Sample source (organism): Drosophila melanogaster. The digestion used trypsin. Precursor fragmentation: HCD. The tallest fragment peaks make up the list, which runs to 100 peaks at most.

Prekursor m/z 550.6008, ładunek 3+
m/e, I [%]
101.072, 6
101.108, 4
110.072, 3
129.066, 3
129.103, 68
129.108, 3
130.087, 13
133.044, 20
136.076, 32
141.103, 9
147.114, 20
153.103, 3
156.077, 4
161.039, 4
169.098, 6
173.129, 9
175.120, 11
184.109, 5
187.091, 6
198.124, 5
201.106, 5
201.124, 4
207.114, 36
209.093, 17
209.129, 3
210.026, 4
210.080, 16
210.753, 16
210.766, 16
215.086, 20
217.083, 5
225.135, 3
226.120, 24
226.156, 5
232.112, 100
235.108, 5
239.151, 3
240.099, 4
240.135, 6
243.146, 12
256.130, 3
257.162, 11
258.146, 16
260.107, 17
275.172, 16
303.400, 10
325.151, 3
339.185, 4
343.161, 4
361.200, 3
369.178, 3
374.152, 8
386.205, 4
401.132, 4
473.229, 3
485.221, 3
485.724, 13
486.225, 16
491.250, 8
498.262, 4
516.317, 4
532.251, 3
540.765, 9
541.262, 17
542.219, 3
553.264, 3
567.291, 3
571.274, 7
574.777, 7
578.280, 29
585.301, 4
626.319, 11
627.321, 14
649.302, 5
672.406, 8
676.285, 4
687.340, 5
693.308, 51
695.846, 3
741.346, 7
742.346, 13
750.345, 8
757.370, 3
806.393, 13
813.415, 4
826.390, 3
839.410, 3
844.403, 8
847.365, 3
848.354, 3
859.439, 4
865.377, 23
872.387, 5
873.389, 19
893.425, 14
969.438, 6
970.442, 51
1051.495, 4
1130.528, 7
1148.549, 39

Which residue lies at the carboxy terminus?
K = lysine.

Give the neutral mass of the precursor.
1648.781 Da, calculated as (m/z − 1.00728) × 3.

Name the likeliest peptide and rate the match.
C(+57.02)VNKPGTSLDSSEQK (very high)

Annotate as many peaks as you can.
ion	m/z
y1	147.114
y2	275.172
y4	491.250
y5	578.280
y6	693.308
y7	806.393
y8	893.425
y10	1051.495
y11	1148.549
y11²⁺	574.777
y13²⁺	695.846
b2	260.107
b3	374.152
b7	757.370
b8	844.403
y1-H2O	129.103
y1-NH3	130.087
y2-H2O	257.162
y2-NH3	258.146
y3-H2O	386.205
y6-NH3	676.285
y11-H2O	1130.528
y13-NH3²⁺	687.340
b4-NH3	485.221
b8-H2O	826.390
b11-H2O²⁺	571.274
a1	133.044
a2	232.112
int. PGT	256.130
int. PGTS	343.161
imm. Q	101.072
imm. K	101.108

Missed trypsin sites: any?
None present.

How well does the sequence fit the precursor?
The calculated m/z equals 550.5982; accordingly, the error equals +4.8 ppm.

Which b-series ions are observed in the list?
b2, b3, b7 and b8.